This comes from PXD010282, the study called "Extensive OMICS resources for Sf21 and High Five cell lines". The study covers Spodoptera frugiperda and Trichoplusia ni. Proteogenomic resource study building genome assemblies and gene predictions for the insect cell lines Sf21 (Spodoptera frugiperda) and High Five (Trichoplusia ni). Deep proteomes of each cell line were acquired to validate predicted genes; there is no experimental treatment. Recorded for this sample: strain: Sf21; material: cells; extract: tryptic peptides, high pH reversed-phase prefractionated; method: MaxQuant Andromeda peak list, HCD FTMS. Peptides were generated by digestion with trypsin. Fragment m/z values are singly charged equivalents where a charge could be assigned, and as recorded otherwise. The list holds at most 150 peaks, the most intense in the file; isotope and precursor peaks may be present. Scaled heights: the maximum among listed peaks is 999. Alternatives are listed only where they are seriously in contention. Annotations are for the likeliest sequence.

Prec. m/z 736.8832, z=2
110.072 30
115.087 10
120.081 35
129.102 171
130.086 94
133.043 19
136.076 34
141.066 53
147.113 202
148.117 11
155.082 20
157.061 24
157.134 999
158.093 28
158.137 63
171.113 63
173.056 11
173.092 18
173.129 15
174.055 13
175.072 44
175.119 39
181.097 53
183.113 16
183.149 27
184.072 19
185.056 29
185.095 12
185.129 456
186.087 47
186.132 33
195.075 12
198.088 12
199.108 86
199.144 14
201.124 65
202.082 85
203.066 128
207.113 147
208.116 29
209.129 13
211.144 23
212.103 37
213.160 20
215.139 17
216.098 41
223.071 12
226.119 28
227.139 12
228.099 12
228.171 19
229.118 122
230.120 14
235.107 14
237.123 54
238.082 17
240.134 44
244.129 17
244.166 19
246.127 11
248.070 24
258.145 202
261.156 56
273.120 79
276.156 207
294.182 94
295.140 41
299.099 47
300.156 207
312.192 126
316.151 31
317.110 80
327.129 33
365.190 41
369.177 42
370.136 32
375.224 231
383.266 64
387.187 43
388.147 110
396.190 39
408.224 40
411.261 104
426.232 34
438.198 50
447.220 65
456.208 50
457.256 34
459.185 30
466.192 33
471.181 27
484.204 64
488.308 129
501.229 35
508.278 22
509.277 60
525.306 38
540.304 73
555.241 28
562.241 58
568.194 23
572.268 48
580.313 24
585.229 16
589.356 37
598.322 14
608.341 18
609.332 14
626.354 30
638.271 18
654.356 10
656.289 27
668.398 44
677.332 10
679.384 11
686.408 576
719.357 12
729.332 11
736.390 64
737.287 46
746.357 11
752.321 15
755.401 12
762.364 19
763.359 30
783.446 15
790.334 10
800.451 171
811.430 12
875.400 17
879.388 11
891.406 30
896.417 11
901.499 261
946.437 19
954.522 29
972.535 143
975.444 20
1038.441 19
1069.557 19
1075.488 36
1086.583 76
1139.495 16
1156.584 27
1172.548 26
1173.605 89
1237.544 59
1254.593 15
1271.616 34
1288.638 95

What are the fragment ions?
147.113: y1; 276.156: y2; 375.224: y3; 488.308: y4; 589.356: y5; 686.408: y6; 800.451: y7; 901.499: y8; 972.535: y9; 1086.583: y10; 1173.605: y11; 1288.638: y12; 185.129: b2; 300.156: b3; 387.187: b4; 501.229: b5; 572.268: b6; 129.102: y1-H2O; 130.086: y1-NH3; 258.145: y2-H2O; 668.398: y6-H2O; 954.522: y9-H2O; 1069.557: y10-NH3; 1156.584: y11-NH3; 1271.616: y12-NH3; 369.177: b4-H2O; 484.204: b5-NH3; 555.241: b6-NH3; 656.289: b7-NH3; 157.134: a2; 155.082: int(AT-H2O); 158.093: int(NA-CO); 171.113: int(PT-CO); 173.092: int(AT); 175.072: int(DS-CO); 181.097: int(PT-H2O); 184.072: int(SN-H2O); 185.056: int(DS-H2O); 186.087: int(NA); 198.088: int(TN-H2O); 199.108: int(PT); 201.124: int(LD-CO); 202.082: int(SN); 203.066: int(DS); 212.103: int(NP); 213.160: int(LV); 215.139: int(TL); 216.098: int(TN); 229.118: int(LD); 273.120: int(SNA); 294.182: int(PTL-H2O); 299.099: int(DSN-H2O); 312.192: int(PTL); 316.151: int(LDS); 317.110: int(DSN); 388.147: int(DSNA); 411.261: int(PTLV); 426.232: int(NPTL); 540.304: int(PTLVE); 148.117: y1 13C; 158.137: a2 13C; 186.132: b2 13C; 230.120: int(LD) 13C

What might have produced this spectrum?
ALDSNATNPTLVEK (99%)

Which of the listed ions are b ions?
b2, b3, b4, b5 and b6.

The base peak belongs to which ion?
Ion a2 is the peak at m/z 157.134: the first 2 residues (AL), charge 1+, minus CO.